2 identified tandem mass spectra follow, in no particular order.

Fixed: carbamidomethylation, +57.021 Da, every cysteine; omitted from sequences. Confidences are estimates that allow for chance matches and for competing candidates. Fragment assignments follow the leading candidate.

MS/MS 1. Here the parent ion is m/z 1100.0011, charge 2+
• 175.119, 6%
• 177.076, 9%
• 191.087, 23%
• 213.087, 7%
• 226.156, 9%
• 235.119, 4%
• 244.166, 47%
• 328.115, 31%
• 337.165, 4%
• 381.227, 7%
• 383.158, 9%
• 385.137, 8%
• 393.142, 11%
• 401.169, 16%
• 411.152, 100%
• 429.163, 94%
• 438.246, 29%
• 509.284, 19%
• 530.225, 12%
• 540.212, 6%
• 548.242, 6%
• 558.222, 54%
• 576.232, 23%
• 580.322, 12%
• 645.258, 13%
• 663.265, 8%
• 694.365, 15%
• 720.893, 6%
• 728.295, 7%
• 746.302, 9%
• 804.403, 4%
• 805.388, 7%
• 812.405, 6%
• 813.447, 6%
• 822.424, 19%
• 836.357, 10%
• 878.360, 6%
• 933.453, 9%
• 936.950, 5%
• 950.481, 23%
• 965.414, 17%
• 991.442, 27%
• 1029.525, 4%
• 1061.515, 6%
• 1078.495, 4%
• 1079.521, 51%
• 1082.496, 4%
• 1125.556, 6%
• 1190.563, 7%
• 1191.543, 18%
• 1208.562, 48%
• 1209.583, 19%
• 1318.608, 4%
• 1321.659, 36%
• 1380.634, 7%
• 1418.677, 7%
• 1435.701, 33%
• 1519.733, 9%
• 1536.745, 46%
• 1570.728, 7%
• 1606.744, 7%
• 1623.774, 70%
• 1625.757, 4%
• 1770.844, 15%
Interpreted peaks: 411.152 is b(4)-18, 429.163 is b(4), 1623.774 is y(15), 558.222 is b(5)-18, 1079.521 is y(10), 1208.562 is y(11), 244.166 is y(2), 1536.745 is y(14), 1321.659 is y(12), 1435.701 is y(13), 328.115 is b(3), 438.246 is y(4), 991.442 is b(9), 950.481 is y(9), 576.232 is b(5), 822.424 is y(8), 509.284 is y(5), 1191.543 is y(11)-17, 401.169 is a(4), 1770.844 is y(16), 694.365 is y(7), 645.258 is b(6)-18, 580.322 is y(6), 226.156 is y(2)-18, 746.302 is b(7)-18, 1519.733 is y(14)-17, 933.453 is y(9)-17, 663.265 is b(6), 1606.744 is y(15)-17, 1190.563 is y(11)-18, 213.087 is b(2), 381.227 is y(3), 1418.677 is y(13)-17, 805.388 is y(8)-17, 1061.515 is y(10)-18, 878.360 is b(8), 235.119 is internal HP, 337.165 is internal AAGH
First choice: (+26)-EGDTFSTNLEEQQNAAGHPK
How sure: 90%
Error: +0.0 ppm; Observed mass: 2197.988 Da

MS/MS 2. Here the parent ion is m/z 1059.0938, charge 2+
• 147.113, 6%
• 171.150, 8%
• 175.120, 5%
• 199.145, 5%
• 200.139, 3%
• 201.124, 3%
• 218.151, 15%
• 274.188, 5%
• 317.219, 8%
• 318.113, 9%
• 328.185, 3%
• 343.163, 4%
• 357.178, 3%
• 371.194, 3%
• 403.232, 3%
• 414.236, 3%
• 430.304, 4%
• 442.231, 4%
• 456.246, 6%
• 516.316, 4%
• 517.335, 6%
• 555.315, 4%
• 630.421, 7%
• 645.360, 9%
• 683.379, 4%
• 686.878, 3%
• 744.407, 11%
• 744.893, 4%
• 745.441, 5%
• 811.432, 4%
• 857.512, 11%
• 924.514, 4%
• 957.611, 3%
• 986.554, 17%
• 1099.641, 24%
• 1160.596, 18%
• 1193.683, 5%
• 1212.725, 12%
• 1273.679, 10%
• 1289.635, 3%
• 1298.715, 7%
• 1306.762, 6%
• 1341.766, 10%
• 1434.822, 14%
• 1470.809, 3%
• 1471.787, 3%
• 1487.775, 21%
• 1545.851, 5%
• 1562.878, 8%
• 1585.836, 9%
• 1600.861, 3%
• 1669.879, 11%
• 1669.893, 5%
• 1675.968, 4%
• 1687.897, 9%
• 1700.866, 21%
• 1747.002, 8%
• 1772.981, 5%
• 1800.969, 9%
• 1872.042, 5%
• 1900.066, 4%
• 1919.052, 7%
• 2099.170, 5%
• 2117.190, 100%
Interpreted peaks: 2117.190 is parent, 1487.775 is b(15), 1160.596 is b(12), 218.151 is y(2), 1434.822 is y(14), 1669.879 is b(17)-18, 1273.679 is b(13), 1800.969 is b(18), 1687.897 is b(17), 317.219 is y(3), 1562.878 is y(15), 1747.002 is y(17), 171.150 is a(2), 1919.052 is y(19), 630.421 is y(6), 147.113 is y(1), 1306.762 is y(12), 517.335 is y(5), 745.441 is y(7), 199.145 is b(2), 1772.981 is a(18), 1545.851 is y(15)-17, 1193.683 is y(11), 555.315 is b(6), 343.163 is internal VGDA, 683.379 is b(7), 442.231 is b(5), 430.304 is y(4), 924.514 is b(10), 1675.968 is y(16), 811.432 is b(9), 1600.861 is b(16), 200.139 is y(2)-18, 371.194 is b(4), 201.124 is y(2)-17, 357.178 is internal GDAL, 414.236 is a(5), 328.185 is internal LVD
First choice: VVGDALQGALVDLVDLSLVAK, carrying a sodium ion in place of a proton (+21.982 Da) at an undetermined site
How sure: 90%
Observed mass: 2116.173 Da

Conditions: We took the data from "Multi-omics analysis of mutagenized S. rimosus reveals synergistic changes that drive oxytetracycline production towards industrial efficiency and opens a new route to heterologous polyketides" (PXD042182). Sample source (organism): Streptomyces rimosus subsp. rimosus. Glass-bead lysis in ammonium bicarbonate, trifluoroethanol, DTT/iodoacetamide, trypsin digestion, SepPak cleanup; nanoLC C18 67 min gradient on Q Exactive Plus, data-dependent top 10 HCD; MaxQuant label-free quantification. enzyme=trypsin. Fragments with a clear isotope pattern were recalculated as singly charged ions.